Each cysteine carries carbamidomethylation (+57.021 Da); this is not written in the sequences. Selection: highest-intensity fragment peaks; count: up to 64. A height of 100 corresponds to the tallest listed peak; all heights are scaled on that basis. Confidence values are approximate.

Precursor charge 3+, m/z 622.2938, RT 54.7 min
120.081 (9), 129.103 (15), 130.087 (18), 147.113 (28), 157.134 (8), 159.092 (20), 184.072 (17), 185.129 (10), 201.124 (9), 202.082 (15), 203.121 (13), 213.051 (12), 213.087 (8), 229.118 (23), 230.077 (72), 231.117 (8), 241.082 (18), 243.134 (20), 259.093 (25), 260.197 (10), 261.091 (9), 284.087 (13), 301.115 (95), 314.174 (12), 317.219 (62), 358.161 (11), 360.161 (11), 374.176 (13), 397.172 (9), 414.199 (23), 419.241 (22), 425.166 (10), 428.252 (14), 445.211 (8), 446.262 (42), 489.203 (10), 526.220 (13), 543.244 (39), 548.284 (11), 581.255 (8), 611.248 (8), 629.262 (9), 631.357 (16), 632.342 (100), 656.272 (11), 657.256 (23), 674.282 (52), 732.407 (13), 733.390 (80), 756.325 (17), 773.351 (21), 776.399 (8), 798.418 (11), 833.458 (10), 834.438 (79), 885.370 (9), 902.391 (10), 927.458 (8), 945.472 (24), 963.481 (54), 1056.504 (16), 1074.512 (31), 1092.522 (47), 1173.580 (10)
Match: NDALEMVEETTWQ(deam)GLK
Assignment confidence: 0.99
Precursor error: +1.9 ppm
Share of listed intensity explained: 87%
Measured neutral mass: 1863.860 Da
Residues whose order the peaks leave open: N1-D2
Identified fragments:
- y5, 632.34
- b3, 301.12
- y6, 733.39
- y7, 834.44
- b2, 230.08
- y3, 317.22
- y8, 963.48
- b6, 674.28
- y9, 1092.52
- y4, 446.26
- b5, 543.24
- y9-H2O, 1074.51
- y1, 147.11
- int. EE, 259.09
- y8-H2O, 945.47
- b4, 414.20
- int. VE, 229.12
- b6-NH3, 657.26
- b7, 773.35
- W immonium, 159.09
- int. LE, 243.13
- int. EE-H2O, 241.08
- y1-NH3, 130.09
- b7-NH3, 756.33
- a2, 202.08
- y1-H2O, 129.10
- y4-H2O, 428.25
- int. MV-CO, 203.12
- b5-NH3, 526.22
- int. LEM, 374.18
- b3-NH3, 284.09
- b2-NH3, 213.05
- int. ALE, 314.17
- int. EMV, 360.16
- b6-H2O, 656.27
- int. VEE, 358.16
- y10-H2O, 1173.58
- int. AL, 185.13
- int. EMVE, 489.20
- y2, 260.20
- b8, 902.39
- int. EM, 261.09
- int. VE-CO, 201.12
- b4-NH3, 397.17
- b8-NH3, 885.37
- int. MV, 231.12
- int. AL-CO, 157.13
- int. ALEM, 445.21

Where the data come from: Source species: Homo sapiens. The proteins were cleaved with trypsin. Peptide fragmentation: HCD.